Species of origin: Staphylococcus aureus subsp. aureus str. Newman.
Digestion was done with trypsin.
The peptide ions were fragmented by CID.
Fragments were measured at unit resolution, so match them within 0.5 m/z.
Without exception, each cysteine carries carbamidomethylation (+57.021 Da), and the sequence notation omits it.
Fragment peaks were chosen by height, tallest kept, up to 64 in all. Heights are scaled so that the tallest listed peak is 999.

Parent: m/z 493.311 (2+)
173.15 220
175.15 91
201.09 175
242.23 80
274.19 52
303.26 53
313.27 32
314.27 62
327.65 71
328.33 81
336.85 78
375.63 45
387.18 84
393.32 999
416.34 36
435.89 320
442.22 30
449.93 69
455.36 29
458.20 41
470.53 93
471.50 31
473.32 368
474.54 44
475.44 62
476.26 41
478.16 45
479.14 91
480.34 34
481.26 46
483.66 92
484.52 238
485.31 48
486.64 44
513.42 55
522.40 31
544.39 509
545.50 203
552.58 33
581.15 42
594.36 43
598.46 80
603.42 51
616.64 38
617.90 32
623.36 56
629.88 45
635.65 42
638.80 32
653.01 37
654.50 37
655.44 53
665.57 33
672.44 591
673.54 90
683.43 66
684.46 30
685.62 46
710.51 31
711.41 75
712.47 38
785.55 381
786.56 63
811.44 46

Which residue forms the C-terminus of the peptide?
Residue: arginine (R).

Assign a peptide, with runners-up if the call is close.
SIIQAGIKR - 0.99

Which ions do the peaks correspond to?
y1 +R 175.15; y2 +K 303.26; y3 +I 416.34; y4 +G 473.32; y5 +A 544.39; y6 +Q 672.44; y7 +I 785.55; y7^2 393.32; b2 +SI 201.09; b3 +I 314.27; b4 +Q 442.22; b5 +A 513.42; b7 +GI 683.43; b8 +K 811.44; y4-H2O 455.36; a2 173.15; precursor-H2O^2 484.52; y5+i 545.50; y6+i 673.54; b7+i 684.46; y7+i 786.56

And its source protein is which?
ComE operon protein 2 (comEB, A0A0H3K8F5), residues 104 to 112.

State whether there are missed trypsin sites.
1, C-terminal to K8.

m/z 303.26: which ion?
m/z 303.26 = y2; the last 2 residues (KR), charge 1+.

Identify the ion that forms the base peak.
m/z: 393.32 | Ion: y7^2 | Description: the last 7 residues (IQAGIKR), charge 2+